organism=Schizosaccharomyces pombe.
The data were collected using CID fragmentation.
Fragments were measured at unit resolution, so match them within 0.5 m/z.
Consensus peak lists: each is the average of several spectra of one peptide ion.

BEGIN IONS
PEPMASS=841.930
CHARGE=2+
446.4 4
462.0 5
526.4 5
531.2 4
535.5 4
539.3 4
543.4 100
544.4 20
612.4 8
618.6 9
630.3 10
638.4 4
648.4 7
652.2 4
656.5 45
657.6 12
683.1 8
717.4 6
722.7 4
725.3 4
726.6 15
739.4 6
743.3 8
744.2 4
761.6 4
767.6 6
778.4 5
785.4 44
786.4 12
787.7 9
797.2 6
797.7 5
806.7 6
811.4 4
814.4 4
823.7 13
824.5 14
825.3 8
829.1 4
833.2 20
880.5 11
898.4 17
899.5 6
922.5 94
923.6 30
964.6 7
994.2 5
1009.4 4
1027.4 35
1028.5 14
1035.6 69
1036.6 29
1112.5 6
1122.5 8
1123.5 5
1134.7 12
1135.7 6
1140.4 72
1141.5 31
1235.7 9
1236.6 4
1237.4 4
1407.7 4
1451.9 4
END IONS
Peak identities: y5 (543.4) | y8 (922.5) | b10 (1140.4) | y9 (1035.6) | y6 (656.5) | y7 (785.4) | b9 (1027.4) | b10 M+1 (1141.5) | y8 M+1 (923.6) | y9 M+1 (1036.6) | y5 M+1 (544.4) | prec-H2O++ (833.2) | b8 (898.4) | y13++ (726.6) | b9 M+1 (1028.5) | y10 (1134.7) | y7 M+1 (786.4) | y6 M+1 (657.6) | b8-H2O (880.5) | b6-H2O (630.3) | y11 (1235.7) | y11++ (618.6) | b7-H2O (743.3) | b10-H2O (1122.5) | b6 (648.4) | y10 M+1 (1135.7) | b8 M+1 (899.5) | a10 (1112.5) | b10-H2O M+1 (1123.5) | y11 M+1 (1236.6) | y13 (1451.9) | b7-H2O M+1 (744.2) | y4 (446.4) | b13 (1407.7) | b9-H2O (1009.4) | y6-H2O (638.4) | b5-H2O (531.2)
Plausible peptides:
#1 AC[Carbamidomethyl]SETVIHEIPGITR	99%
Modified residues: carbamidomethylation on C2
Calculated mass: 1681.8458 Da
Bonds covered: 10 of 14
Source protein: DNA-directed RNA polymerase I subunit rpa1 (rpa1, P15398)
Position in protein: 1512-1526
Taxon: Schizosaccharomyces pombe
Order not shown by the fragments: A1-C2, S3-E4, G12-I13, T14-R15